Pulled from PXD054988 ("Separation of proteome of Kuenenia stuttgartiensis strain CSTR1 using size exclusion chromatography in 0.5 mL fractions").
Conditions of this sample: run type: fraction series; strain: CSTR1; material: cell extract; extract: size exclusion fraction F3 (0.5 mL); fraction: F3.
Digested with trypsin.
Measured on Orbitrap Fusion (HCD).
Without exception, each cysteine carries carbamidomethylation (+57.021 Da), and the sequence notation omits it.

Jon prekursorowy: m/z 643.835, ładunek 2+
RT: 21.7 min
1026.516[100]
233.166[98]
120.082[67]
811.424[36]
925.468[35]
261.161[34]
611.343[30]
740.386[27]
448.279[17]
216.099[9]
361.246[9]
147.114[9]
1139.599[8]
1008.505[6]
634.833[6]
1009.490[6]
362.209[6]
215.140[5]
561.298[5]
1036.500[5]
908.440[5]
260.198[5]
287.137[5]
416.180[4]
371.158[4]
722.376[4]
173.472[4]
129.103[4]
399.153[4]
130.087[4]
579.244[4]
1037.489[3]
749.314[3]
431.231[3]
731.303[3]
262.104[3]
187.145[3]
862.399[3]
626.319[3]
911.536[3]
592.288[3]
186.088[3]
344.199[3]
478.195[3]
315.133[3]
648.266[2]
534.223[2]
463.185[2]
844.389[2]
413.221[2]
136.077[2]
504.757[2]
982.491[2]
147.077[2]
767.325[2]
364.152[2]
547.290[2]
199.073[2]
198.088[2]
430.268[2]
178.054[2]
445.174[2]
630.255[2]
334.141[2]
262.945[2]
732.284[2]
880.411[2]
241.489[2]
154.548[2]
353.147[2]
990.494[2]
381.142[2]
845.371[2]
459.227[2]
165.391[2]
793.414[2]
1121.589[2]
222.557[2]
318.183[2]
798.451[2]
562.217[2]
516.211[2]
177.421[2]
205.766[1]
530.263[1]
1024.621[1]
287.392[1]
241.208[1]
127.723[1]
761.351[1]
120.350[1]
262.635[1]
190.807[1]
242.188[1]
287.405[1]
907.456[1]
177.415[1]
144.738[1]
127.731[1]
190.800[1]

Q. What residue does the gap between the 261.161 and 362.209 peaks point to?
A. A difference of 101.048 is observed; it matches threonine (T), residue mass 101.048.

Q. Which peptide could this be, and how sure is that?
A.
1) FLTNAEYSTIK 99%

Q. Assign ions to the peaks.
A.
m/z 120.082: imm. F
m/z 129.103: y1-H2O
m/z 130.087: y1-NH3
m/z 136.077: imm. Y
m/z 147.114: y1
m/z 186.088: internal NA
m/z 187.145: internal LT-CO
m/z 198.088: internal TN-H2O
m/z 215.140: internal LT
m/z 216.099: internal TN
m/z 233.166: a2
m/z 242.188: y2-H2O
m/z 260.198: y2
m/z 261.161: b2
m/z 287.137: internal TNA
m/z 315.133: internal NAE
m/z 344.199: b3-H2O
m/z 361.246: y3
m/z 362.209: b3
m/z 364.152: internal AEY
m/z 416.180: internal TNAE
m/z 430.268: y4-H2O
m/z 448.279: y4
m/z 459.227: b4-NH3
m/z 478.195: internal NAEY
m/z 504.757: y9-H2O(2+)
m/z 530.263: b5-NH3
m/z 547.290: b5
m/z 561.298: y10-H2O(2+)
m/z 611.343: y5
m/z 634.833: prec-H2O(2+)
m/z 722.376: y6-H2O
m/z 740.386: y6
m/z 793.414: y7-H2O
m/z 811.424: y7
m/z 907.456: y8-H2O
m/z 908.440: y8-NH3
m/z 925.468: y8
m/z 1008.505: y9-H2O
m/z 1009.490: y9-NH3
m/z 1026.516: y9
m/z 1121.589: y10-H2O
m/z 1139.599: y10

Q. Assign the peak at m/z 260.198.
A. The ion at m/z 260.198 is y2, corresponding to the last 2 residues (IK), charge 1+.

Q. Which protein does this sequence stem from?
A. Hypothetical (Tetraheme) protein (KSMBR1_1463, Q1PZE9, Kuenenia stuttgartiensis), residues 265 to 275 (shared; other genes: 1).

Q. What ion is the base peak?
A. Assignment for m/z 1026.516: y9, i.e. the last 9 residues (TNAEYSTIK), charge 1+.